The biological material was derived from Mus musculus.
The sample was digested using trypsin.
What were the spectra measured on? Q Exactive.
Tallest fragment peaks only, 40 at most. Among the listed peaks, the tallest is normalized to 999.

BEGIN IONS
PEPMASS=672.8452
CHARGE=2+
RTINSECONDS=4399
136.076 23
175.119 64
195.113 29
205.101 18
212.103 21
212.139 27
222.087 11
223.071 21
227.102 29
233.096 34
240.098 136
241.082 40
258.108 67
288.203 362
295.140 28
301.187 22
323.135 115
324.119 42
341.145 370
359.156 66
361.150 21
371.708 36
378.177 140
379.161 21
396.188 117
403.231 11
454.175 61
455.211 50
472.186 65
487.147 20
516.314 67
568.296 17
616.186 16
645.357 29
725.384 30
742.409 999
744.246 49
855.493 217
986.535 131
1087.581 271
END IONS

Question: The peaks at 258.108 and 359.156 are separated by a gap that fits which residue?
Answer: The separation is 101.048, consistent with threonine (T) at residue mass 101.048.

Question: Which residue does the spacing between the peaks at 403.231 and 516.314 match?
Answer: The interval measures 113.083 and matches leucine or isoleucine (L/I), residue mass 113.084.

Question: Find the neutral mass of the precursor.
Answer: With 1.00728 as the proton mass, (m/z − 1.00728) × 2 = 1343.676 Da.

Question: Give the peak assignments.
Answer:
- 175.119: y1
- 288.203: y2
- 403.231: y3
- 516.314: y4
- 645.357: y5
- 742.409: y6
- 371.708: y6(2+)
- 855.493: y7
- 986.535: y8
- 1087.581: y9
- 258.108: b2
- 359.156: b3
- 725.384: y6-NH3
- 240.098: b2-H2O
- 241.082: b2-NH3
- 341.145: b3-H2O
- 472.186: b4-H2O
- 205.101: int TM-CO
- 227.102: int PE
- 233.096: int TM
- 455.211: int PELD
- 568.296: int PELDL

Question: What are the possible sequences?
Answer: EQTMLPELDLR
Chance of being right: 99%

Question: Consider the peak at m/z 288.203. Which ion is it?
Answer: That peak, m/z 288.203, is y2: the last 2 residues (LR), charge 1+.

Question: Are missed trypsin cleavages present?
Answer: Zero.

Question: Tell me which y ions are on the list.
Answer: y1, y2, y3, y4, y5, y6, y7, y8 and y9.